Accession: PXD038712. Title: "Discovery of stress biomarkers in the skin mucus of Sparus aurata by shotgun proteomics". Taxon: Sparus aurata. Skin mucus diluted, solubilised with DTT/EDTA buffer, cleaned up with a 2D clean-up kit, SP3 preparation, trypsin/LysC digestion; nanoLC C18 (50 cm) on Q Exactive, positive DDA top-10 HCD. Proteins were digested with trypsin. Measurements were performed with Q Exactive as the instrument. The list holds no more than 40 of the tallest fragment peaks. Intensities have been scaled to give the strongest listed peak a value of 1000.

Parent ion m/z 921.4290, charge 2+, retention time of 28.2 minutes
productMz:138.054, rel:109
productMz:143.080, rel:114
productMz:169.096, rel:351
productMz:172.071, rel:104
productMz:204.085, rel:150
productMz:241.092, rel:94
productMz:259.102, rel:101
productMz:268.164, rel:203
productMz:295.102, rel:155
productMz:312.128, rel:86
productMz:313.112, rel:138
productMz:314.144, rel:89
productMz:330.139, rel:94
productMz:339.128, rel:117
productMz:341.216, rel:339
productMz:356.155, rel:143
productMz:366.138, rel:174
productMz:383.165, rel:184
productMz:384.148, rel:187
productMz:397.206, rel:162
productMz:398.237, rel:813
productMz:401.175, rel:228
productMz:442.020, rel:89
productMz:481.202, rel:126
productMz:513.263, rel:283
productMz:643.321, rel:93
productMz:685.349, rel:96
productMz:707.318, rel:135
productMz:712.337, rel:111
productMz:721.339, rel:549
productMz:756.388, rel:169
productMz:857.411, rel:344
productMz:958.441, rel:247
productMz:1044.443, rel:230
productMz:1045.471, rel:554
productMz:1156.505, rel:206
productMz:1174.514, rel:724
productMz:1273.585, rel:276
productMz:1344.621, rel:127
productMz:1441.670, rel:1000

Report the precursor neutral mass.
1840.843 Da, found by subtracting 1.00728 from the m/z and multiplying the difference by 2.

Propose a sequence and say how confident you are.
  AANGSPAVESSDATAN(deam)GPPK 99%

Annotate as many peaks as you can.
| m/z | ion |
|---|---|
| 143.080 | b2 |
| 169.096 | int(PA) |
| 172.071 | int(NG) |
| 241.092 | int(NGS-H2O) |
| 259.102 | int(NGS) |
| 268.164 | int(PAV) |
| 314.144 | b4 |
| 330.139 | int(ANGS) |
| 341.216 | y3 |
| 356.155 | int(NGSP) |
| 383.165 | b5-H2O |
| 384.148 | b5-NH3 |
| 397.206 | int(PAVE) |
| 398.237 | y4 |
| 401.175 | b5 |
| 481.202 | b6-NH3 |
| 513.263 | y5 |
| 685.349 | y7 |
| 712.337 | y15-H2O²⁺ |
| 721.339 | y15²⁺ |
| 756.388 | y8 |
| 958.441 | y10 |
| 1045.471 | y11 |
| 1156.505 | y12-H2O |
| 1174.514 | y12 |
| 1273.585 | y13 |
| 1344.621 | y14 |
| 1441.670 | y15 |

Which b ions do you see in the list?
b2, b4 and b5.

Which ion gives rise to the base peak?
Identity of m/z 1441.670: y15 - the last 15 residues (PAVESSDATANGPPK), charge 1+.

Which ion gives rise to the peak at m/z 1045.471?
Peak at m/z 1045.471, assigned y11: the last 11 residues (SSDATANGPPK), charge 1+.

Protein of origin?
Valine--tRNA ligase (VARS1, A0A671YKS2), residues 220 to 239.